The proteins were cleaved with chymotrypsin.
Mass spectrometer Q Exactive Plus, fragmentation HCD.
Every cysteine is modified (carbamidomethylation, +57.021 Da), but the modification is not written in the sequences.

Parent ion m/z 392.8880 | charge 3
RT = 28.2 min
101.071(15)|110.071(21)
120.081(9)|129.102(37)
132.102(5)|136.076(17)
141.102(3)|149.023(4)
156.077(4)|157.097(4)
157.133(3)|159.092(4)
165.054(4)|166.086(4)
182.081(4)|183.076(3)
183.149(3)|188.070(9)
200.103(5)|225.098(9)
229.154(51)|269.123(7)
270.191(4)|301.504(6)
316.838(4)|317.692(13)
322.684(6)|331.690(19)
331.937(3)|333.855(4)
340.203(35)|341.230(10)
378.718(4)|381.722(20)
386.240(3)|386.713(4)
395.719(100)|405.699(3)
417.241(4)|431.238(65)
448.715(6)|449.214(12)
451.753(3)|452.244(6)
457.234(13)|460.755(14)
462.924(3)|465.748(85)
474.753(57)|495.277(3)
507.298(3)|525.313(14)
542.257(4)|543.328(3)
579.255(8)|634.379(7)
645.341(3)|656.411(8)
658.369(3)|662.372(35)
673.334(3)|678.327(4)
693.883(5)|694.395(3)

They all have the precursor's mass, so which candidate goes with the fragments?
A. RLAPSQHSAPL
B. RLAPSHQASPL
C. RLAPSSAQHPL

RLAPSHQASPL (B).

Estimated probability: 0.99
Peak assignments: 132.102 [y1 +L] | 229.154 [y2 +P] | 270.191 [b2 +RL] | 341.230 [b3 +A] | 525.313 [b5 +PS] | 662.372 [b6 +H] | 331.690 [b6++] | 395.719 [b7++ +Q] | 431.238 [b8++ +A] | 474.753 [b9++ +S] | 507.298 [b5-H2O] | 645.341 [b6-NH3] | 322.684 [b6-H2O++] | 386.713 [b7-H2O++] | 465.748 [b9-H2O++] | 634.379 [a6] | 200.103 [QA internal] | 225.098 [SH internal] | 101.071 [immonium Q] | 110.071 [immonium H]